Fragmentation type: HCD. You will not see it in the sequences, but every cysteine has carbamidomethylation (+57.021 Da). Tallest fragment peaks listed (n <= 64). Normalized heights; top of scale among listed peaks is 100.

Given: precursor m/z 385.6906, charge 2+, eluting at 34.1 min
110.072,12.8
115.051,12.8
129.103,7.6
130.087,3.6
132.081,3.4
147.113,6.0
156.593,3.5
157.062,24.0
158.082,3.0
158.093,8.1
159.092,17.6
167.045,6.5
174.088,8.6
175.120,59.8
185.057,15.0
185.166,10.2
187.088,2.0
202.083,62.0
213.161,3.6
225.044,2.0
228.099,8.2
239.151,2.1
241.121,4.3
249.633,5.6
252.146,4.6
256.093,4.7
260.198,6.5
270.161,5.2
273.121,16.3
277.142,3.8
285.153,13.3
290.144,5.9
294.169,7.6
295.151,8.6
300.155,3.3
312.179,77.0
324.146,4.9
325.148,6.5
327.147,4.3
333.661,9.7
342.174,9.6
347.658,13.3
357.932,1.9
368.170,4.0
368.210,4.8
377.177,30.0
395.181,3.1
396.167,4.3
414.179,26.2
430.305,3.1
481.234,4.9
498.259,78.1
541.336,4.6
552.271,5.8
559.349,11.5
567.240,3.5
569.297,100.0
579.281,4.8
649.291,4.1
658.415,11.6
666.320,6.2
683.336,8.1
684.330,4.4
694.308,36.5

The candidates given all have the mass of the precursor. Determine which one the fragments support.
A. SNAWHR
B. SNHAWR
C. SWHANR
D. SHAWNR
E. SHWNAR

The answer is A. Counting the matched b and y ions gives 9 for A, 6 for B, 3 for C, 3 for D and 3 for E.

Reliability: 99%
Fragment annotation: 175.12 y1 | 312.18 y2 | 498.26 y3 | 569.30 y4 | 285.15 y4²⁺ | 683.34 y5 | 342.17 y5²⁺ | 202.08 b2 | 273.12 b3 | 158.09 y1-NH3 | 294.17 y2-H2O | 295.15 y2-NH3 | 481.23 y3-NH3 | 552.27 y4-NH3 | 666.32 y5-NH3 | 333.66 y5-NH3²⁺ | 185.06 b2-NH3 | 256.09 b3-NH3 | 174.09 a2 | 377.18 p-NH3²⁺ | 324.15 internal WH | 110.07 H immonium | 159.09 W immonium